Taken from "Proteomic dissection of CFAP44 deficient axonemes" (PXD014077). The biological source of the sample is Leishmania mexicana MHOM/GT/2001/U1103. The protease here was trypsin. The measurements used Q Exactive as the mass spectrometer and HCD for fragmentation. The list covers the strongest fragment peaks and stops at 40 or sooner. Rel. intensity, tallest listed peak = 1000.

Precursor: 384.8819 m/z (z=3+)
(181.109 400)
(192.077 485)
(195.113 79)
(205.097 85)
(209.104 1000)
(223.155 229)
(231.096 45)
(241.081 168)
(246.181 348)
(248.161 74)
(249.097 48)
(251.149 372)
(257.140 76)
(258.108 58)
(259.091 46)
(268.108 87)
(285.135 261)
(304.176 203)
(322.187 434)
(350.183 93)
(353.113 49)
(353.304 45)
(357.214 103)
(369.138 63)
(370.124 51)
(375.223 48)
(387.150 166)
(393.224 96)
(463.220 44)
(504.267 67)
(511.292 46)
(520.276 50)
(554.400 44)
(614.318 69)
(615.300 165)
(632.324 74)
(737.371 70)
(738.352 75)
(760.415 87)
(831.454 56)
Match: AHLAKQEEVK
Estimated probability: 0.90
Monoisotopic mass: 1151.6299 Da
Mass error: -5.2 ppm
Matched intensity: 71%
Measured neutral mass: 1151.624 Da
Stretches of unproven order: A1-H2, V9-K10
Matched peaks: 246.181 y2; 375.223 y3; 504.267 y4; 632.324 y5; 760.415 y6; 831.454 y7; 209.104 b2; 322.187 b3; 393.224 b4; 357.214 y3-18; 614.318 y5-18; 615.300 y5-17; 304.176 b3-18; 181.109 a2; 223.155 HL-28 internal; 231.096 EE-28 internal; 241.081 EE-18 internal; 251.149 HL internal; 258.108 QE internal; 259.091 EE internal; 369.138 QEE-18 internal; 387.150 QEE internal